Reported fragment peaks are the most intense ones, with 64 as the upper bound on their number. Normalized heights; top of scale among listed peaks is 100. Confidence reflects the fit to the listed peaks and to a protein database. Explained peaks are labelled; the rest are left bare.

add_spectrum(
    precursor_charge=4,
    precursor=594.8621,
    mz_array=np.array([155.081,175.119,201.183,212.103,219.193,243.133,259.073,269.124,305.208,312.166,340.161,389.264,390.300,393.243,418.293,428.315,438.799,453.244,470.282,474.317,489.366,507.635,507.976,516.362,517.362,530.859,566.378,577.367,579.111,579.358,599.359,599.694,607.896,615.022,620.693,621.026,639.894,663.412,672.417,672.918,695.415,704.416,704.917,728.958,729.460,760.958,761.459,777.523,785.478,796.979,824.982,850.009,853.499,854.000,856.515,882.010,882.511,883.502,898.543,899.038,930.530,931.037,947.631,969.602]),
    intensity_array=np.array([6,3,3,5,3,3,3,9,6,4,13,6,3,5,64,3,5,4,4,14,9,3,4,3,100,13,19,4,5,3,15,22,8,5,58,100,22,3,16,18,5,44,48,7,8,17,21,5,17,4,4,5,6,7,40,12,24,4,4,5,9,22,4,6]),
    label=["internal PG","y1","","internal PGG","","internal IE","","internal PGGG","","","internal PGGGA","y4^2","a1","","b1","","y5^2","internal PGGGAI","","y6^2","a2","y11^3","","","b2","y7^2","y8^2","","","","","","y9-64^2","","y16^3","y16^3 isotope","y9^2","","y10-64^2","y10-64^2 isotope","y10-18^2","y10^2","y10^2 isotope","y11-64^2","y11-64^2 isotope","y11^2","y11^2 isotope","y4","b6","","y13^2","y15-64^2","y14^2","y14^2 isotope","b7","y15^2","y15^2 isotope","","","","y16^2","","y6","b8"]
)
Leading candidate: (+304.21)-LVPGGGAIEM(+15.99)ALAVGLK(+304.21)R - 99%
Chemical formula: C92[13C]14H186N28[15N]2O28S; Calculated mass: 2375.4184 Da; Mass error: +0.4 ppm; Bond coverage: 15 of 17; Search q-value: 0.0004; Species: Phaeodactylum tricornutum; Neutral mass: 2375.419 Da; Order not shown by the fragments: G15-K17

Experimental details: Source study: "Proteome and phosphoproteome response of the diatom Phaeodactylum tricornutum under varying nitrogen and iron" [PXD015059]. Sample organism: Phaeodactylum tricornutum. Experimental condition: material: cells. For digestion, trypsin was used. The spectra were recorded on LTQ Orbitrap Velos.